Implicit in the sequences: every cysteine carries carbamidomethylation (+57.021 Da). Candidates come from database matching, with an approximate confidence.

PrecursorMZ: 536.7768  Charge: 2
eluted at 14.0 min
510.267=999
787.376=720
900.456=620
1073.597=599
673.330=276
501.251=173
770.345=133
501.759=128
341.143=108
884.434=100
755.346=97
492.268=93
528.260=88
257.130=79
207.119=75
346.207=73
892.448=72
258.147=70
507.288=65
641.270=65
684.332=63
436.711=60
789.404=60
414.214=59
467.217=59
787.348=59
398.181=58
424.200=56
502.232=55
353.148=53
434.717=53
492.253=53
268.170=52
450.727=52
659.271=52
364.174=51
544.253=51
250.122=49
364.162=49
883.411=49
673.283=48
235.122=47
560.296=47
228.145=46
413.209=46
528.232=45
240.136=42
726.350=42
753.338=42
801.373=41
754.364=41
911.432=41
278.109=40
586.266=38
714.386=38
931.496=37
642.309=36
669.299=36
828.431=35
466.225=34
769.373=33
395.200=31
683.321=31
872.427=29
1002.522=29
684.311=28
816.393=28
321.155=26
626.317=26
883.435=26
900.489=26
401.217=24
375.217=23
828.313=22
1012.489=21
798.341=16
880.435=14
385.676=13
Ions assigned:
y2-H2O: 258.147
b3-H2O: 268.170
int PHE: 364.162
y6-NH3++: 385.676
y3-H2O: 395.200
int YPH: 398.181
y3: 413.209
y7++: 450.727
y4-H2O: 492.253
y8++: 501.251
y4: 510.267
precursor-NH3++: 528.260
y5: 673.330
y6-H2O: 769.373
y6-NH3: 770.345
y6: 787.376
y7-NH3: 883.435
y7: 900.456
Candidate sequences:
1. ATLNYPHEK [near certain]
Modified residues: none; Theoretical neutral mass: 1071.5349 Da; Bonds covered: 6 of 8; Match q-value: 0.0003; Source protein: NADH-quinone oxidoreductase subunit I (nuoI, Q57DU3); Residues: 32-40; Residues the ladder does not order: H7-K9

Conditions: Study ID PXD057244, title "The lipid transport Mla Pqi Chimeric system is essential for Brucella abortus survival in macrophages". Species of origin: Brucella abortus. The sample: material: cell lysate; extract: Strep-tag affinity pull-down of MpcA (MagStrep XT beads). Proteins were subjected to digestion with trypsin. What were the spectra measured on? timsTOF Pro.